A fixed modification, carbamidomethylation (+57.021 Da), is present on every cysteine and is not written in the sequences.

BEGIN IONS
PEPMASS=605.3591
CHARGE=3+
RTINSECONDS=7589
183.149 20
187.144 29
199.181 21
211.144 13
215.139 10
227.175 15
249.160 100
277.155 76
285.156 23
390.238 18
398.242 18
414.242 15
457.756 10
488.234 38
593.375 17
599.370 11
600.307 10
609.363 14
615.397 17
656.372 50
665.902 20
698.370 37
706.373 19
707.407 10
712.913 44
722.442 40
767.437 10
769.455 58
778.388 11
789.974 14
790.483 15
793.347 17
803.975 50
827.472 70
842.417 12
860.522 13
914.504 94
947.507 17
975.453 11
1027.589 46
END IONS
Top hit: YLLLGNLLSPDNVVRK - good, 90%
Calculated mass: 1813.0462 Da | Precursor mass error: +5.1 ppm | Intensity explained: 60% | Source protein: Importin-5 (IPO5, O00410) | Order not shown by the fragments: Y1-L2, G5-L7, P10-D11, N12-K16
Matched peaks: 615.397 -> y5 | 827.472 -> y7 | 414.242 -> y7(2+) | 914.504 -> y8 | 457.756 -> y8(2+) | 1027.589 -> y9 | 656.372 -> y12(2+) | 712.913 -> y13(2+) | 769.455 -> y14(2+) | 277.155 -> b2 | 390.238 -> b3 | 249.160 -> a2 | 199.181 -> internal LL-28 | 227.175 -> internal LL | 285.156 -> internal LGN | 398.242 -> internal LLGN

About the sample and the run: The sample was sourced from Homo sapiens. The sample: run type: fraction series; material: cell lysate tryptic digest; method: 2D SCX-RP UHPLC-MS/MS, long gradients; fraction: SCX 500 mM salt step. Note that fragmentation was by HCD.